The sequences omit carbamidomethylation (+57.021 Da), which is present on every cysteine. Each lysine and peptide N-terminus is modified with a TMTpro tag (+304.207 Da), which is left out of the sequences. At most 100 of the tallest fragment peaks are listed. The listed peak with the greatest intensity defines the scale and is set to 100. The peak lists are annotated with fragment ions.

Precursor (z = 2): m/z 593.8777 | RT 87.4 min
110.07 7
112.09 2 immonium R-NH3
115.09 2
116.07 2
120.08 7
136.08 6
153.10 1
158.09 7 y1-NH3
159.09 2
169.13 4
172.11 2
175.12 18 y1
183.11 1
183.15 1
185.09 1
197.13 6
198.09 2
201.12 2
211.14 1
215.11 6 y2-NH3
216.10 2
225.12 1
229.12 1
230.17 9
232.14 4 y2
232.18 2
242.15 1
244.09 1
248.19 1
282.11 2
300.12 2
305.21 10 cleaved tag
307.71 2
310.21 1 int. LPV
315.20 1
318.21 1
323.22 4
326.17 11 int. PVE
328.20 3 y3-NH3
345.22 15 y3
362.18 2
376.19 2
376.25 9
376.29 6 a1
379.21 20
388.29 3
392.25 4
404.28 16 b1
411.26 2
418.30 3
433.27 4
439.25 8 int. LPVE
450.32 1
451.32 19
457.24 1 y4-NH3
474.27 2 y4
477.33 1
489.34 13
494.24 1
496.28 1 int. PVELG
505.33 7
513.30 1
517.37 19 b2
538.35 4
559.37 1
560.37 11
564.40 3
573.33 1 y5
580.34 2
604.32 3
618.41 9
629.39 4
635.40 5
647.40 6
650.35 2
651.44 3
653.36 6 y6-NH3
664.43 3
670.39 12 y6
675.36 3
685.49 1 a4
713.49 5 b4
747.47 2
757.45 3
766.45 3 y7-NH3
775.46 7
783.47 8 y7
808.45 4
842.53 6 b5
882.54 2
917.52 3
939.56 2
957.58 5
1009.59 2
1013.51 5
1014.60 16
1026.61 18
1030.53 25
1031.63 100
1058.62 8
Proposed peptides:
1) VLPVELGR - very high, 99%
Chemical formula: C48[13C]7H96N12[15N]2O14
Theoretical neutral mass: 1185.7406 Da
Matched intensity: 29%
Cleavages seen: 7 of 7
From protein: Acyl-CoA (8-3)-desaturase (Fads1, Q920L1)
Taxon: Mus musculus
Observed mass: 1185.741 Da
Residues whose order the peaks leave open: none
Likely also present: ALASQLQDSLK/3 at m/z 594.69, with y1 451.32, b2 489.34, b3 560.37, y2 564.40, b4 647.40, y3 651.44, b5 775.46

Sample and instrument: Sample species: Mus musculus. Digestion: trypsin. The experiment used Orbitrap Fusion Lumos as its mass spectrometer.